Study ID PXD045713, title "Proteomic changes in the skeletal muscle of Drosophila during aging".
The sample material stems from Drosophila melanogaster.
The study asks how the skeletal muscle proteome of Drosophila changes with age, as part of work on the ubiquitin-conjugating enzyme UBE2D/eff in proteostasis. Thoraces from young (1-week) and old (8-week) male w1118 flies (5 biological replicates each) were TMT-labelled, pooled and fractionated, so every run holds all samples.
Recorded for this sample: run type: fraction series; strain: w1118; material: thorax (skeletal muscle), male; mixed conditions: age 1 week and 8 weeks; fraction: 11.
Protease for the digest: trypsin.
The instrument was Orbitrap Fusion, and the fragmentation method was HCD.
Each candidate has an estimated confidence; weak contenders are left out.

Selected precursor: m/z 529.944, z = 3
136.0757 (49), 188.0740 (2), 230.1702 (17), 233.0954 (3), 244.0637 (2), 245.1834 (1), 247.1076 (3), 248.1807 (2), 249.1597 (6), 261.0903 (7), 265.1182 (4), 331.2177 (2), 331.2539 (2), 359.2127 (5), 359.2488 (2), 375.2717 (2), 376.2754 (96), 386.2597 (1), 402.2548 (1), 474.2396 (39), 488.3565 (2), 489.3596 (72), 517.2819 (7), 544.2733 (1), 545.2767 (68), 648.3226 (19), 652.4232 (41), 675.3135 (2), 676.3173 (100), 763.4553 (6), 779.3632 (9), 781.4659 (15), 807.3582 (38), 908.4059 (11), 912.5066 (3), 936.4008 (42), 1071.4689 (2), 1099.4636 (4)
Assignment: [+229.1629]-EDAMMEYLK[+229.1629] (very high)
Chemical formula: C64[13C]8H116N12[15N]2O21S2 | Calculated monoisotopic mass: 1586.8090 Da | Matched intensity: 96% | Backbone bonds with an ion: 8 of 8 | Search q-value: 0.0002 | Residues the ladder does not order: none
Interpreted peaks: 136.0757 = immonium Y, 230.1702 = cleaved tag, 233.0954 = internal ME-CO, 245.1834 = y2(2+), 261.0903 = internal ME, 331.2177 = a1, 359.2127 = b1, 359.2488 = y1-NH3, 376.2754 = y1, 474.2396 = b2, 489.3596 = y2, 517.2819 = a3, 545.2767 = b3, 648.3226 = a4, 652.4232 = y3, 676.3173 = b4, 763.4553 = y4-H2O, 779.3632 = a5, 781.4659 = y4, 807.3582 = b5, 908.4059 = a6, 912.5066 = y5, 936.4008 = b6, 1071.4689 = a7, 1099.4636 = b7